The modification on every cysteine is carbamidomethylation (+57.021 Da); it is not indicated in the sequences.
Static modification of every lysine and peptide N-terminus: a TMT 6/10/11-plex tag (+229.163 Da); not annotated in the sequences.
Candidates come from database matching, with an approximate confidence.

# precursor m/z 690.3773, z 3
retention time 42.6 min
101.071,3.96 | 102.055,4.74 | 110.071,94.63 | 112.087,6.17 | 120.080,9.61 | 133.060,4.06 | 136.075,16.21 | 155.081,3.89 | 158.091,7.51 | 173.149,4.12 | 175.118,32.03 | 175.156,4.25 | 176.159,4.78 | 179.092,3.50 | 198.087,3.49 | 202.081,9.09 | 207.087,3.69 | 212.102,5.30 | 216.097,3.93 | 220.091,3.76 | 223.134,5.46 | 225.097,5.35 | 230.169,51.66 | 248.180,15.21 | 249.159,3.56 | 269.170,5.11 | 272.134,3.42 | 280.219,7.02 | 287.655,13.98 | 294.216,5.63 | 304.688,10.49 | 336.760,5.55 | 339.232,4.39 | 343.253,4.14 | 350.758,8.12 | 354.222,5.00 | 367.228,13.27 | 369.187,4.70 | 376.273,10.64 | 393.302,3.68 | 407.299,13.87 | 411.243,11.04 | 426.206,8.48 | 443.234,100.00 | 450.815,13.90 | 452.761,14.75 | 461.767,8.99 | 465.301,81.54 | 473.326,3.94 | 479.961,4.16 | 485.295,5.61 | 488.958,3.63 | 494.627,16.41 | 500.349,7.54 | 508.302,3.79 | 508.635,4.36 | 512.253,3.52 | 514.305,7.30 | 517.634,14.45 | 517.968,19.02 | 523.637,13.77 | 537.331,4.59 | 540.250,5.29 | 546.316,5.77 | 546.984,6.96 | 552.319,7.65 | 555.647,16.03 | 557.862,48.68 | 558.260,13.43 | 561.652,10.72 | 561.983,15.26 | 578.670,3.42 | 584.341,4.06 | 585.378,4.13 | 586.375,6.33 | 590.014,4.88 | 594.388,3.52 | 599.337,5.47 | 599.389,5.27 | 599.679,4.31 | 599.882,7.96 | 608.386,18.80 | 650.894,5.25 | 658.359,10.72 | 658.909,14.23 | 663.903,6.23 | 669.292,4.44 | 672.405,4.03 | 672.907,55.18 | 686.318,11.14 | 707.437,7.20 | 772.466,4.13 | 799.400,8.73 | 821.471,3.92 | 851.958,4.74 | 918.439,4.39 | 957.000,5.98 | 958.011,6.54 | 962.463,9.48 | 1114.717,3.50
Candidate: HLGAVNTIVFVDENRR
Assignment confidence: 90%
Formula: C88[13C]4H150N27[15N]O26
Calculated monoisotopic mass: 2068.1381 Da
Backbone bonds with an ion: 9 of 15
Source protein: Pre-mRNA-processing factor 17 (Cdc40, Q9DC48)
Protein positions: 417-432
Observed mass: 2068.110 Da
Residues the ladder does not order: L2-G3, I8-D12, N14-R15
Assigned peaks: immonium E at 102.06 | immonium H at 110.07 | immonium R-NH3 at 112.09 | immonium F at 120.08 | y1-NH3 at 158.09 | y1 at 175.12 | y3^2 at 223.13 | whole tag at 230.17 | b3^2 at 269.17 | y4^2 at 287.66 | b4^2 at 304.69 | a1 at 339.23 | b5^2 at 354.22 | b1 at 367.23 | b6^2 at 411.24 | b7-H2O^2 at 452.76 | b7^2 at 461.77 | b3 at 537.33 | b5 at 707.44 | b6 at 821.47 | y15^2 at 851.96 | y7-NH3 at 918.44

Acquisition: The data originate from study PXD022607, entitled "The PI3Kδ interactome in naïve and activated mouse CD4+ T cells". The sample is from Mus musculus. Enzyme used for proteolysis: trypsin. Mass spectrometer: Q Exactive Plus. Fragmentation method: HCD.